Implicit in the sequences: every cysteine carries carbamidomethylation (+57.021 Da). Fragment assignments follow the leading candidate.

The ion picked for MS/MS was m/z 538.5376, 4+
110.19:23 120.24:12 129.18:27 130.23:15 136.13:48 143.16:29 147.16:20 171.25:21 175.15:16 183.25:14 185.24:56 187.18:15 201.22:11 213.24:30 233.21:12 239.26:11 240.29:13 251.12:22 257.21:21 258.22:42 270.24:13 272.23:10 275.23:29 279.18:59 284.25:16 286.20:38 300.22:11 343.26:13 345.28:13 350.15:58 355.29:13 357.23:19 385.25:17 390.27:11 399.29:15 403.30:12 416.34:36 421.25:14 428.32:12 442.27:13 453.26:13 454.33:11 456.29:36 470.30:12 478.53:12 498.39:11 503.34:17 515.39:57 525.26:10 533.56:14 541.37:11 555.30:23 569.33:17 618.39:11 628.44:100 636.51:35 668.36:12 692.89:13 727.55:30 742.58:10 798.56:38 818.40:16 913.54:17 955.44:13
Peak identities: 147.16 -> y1 +K; 275.23 -> y2 +Q; 390.27 -> y3 +D; 503.34 -> y4 +I; 618.39 -> y5 +D; 818.40 -> y7 +AE; 955.44 -> y8 +H; 636.51 -> y11^2 +STQ; 692.89 -> y12^2 +L; 742.58 -> y13^2 +V; 628.44 -> y17^3; 213.24 -> b2 +IV; 270.24 -> b3 +G; 498.39 -> b5 +ID; 569.33 -> b6 +A; 668.36 -> b7 +V; 257.21 -> y2-H2O; 258.22 -> y2-NH3; 185.24 -> a2; 110.19 -> H immonium
Interpretation: IVGIDAVVLSTQHAEDIDQK (very strong)
PTMs: none
Chemical formula: C93H155N25O33
Calculated mass: 2150.1219 Da
Error: -0.3 ppm
Explained intensity: 35%
Backbone bonds with an ion: 14 of 19
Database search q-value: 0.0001

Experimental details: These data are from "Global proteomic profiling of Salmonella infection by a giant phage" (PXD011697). Organism: Salmonella phage SPN3US. Sample details: material: cells; medium: M9CA medium with glucose. The proteins had been digested by trypsin. These spectra were measured on Orbitrap Fusion Lumos. MS2 resolution: low (0.5 m/z tolerance).